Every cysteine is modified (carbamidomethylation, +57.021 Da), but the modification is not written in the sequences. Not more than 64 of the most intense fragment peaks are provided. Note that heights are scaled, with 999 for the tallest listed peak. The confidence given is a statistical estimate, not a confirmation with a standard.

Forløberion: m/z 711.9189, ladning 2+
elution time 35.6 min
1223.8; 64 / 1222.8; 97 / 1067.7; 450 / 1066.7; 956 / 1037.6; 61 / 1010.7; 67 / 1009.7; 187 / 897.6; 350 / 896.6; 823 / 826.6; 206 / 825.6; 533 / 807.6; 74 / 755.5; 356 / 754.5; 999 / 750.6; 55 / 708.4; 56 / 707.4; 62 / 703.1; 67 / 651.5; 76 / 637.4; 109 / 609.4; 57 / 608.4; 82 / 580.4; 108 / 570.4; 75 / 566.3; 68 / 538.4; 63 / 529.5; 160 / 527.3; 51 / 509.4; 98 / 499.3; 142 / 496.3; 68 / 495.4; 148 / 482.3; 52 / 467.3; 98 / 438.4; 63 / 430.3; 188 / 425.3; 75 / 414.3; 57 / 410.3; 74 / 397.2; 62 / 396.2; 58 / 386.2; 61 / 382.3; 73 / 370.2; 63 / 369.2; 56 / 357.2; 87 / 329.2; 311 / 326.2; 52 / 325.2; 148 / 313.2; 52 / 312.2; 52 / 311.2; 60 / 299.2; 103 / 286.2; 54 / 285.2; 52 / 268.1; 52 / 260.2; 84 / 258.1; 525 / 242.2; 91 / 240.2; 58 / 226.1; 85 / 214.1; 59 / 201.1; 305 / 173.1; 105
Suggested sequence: AEGVGLAAPQVGILK - 99%
PTMs: none; Intensity explained: 79%; Bonds covered: 10 of 14; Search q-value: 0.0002; Observed mass: 1421.823 Da; Order not shown by the fragments: A1-E2, P9-Q10, G12-I13, L14-K15
Explained peaks:
1223.8; 64 y13 13C / 1222.8; 97 y13 / 1067.7; 450 y11 13C / 1066.7; 956 y11 / 1037.6; 61 n/a / 1010.7; 67 y10 13C / 1009.7; 187 y10 / 897.6; 350 y9 13C / 896.6; 823 y9 / 826.6; 206 y8 13C / 825.6; 533 y8 / 807.6; 74 y8-H2O / 755.5; 356 y7 13C / 754.5; 999 y7 / 750.6; 55 n/a / 708.4; 56 n/a / 707.4; 62 n/a / 703.1; 67 precursor-H2O(2+) / 651.5; 76 b8-H2O / 637.4; 109 n/a / 609.4; 57 n/a / 608.4; 82 n/a / 580.4; 108 b7-H2O / 570.4; 75 a7 / 566.3; 68 n/a / 538.4; 63 n/a / 529.5; 160 y5 / 527.3; 51 b6 / 509.4; 98 b6-H2O / 499.3; 142 a6 / 496.3; 68 n/a / 495.4; 148 n/a / 482.3; 52 n/a / 467.3; 98 n/a / 438.4; 63 n/a / 430.3; 188 y4 / 425.3; 75 n/a / 414.3; 57 b5 / 410.3; 74 n/a / 397.2; 62 b5-NH3 / 396.2; 58 b5-H2O / 386.2; 61 a5 / 382.3; 73 n/a / 370.2; 63 n/a / 369.2; 56 n/a / 357.2; 87 b4 / 329.2; 311 a4 / 326.2; 52 n/a / 325.2; 148 n/a / 313.2; 52 n/a / 312.2; 52 n/a / 311.2; 60 n/a / 299.2; 103 n/a / 286.2; 54 n/a / 285.2; 52 n/a / 268.1; 52 n/a / 260.2; 84 y2 / 258.1; 525 b3 / 242.2; 91 y2-H2O / 240.2; 58 b3-H2O / 226.1; 85 n/a / 214.1; 59 n/a / 201.1; 305 b2 / 173.1; 105 a2

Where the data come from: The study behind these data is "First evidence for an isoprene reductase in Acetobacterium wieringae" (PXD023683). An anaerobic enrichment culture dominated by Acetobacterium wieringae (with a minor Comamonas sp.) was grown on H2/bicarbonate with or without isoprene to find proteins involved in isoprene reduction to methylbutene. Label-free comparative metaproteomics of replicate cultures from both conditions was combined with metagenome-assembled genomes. Recorded for this sample: organism: enrichment culture (Acetobacterium wieringae and Comamonas sp.); material: cells; medium: H2/bicarbonate minimal medium; treatment: isoprene; time: 10 days. Proteolysis: trypsin. Tandem mass spectra were obtained on Orbitrap Fusion Lumos by means of HCD fragmentation. Fragment tolerance: 0.5 m/z.